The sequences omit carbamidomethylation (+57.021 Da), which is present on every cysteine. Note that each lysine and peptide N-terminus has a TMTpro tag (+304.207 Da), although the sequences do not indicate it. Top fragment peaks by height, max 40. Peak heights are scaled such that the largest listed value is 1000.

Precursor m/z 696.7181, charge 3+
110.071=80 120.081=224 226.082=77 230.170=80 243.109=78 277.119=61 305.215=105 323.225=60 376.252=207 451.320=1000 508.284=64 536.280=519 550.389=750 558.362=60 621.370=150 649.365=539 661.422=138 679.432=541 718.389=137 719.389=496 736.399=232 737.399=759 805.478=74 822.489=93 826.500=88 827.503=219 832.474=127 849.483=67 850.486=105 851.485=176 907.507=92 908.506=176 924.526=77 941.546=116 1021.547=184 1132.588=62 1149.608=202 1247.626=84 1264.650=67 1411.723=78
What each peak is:
mz,ion
451.32,y1 +K
550.39,y2 +V
679.43,y3 +E
826.50,y4 +F
376.25,b1 +A
536.28,b2 +C
649.37,b3 +I
736.40,b4 +S
849.48,b5 +I
661.42,y3-H2O
718.39,b4-H2O
508.28,a2
621.37,a3
243.11,internal NQ
277.12,internal FE
120.08,F immonium
305.22,intact tag
What it could be: {"ACISIGNQNFEVK": "confident, 99%"}
PTMs: only the fixed ones
Share of listed intensity explained: 58%
Backbone bonds with an ion: 9 of 12
Organism: Rattus norvegicus
Measured neutral mass: 2087.132 Da
Stretches of unproven order: G6-N9

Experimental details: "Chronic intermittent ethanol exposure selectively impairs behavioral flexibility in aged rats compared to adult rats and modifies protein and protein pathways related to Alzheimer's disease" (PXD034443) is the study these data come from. Sampled organism(s): Rattus norvegicus. Recorded for this sample: material: hippocampus; time: young adult (8 weeks old at start); tmt mix: ethanol gavage and water gavage rats; fraction: 7. Protease for the digest: trypsin. Acquired on Q Exactive HF.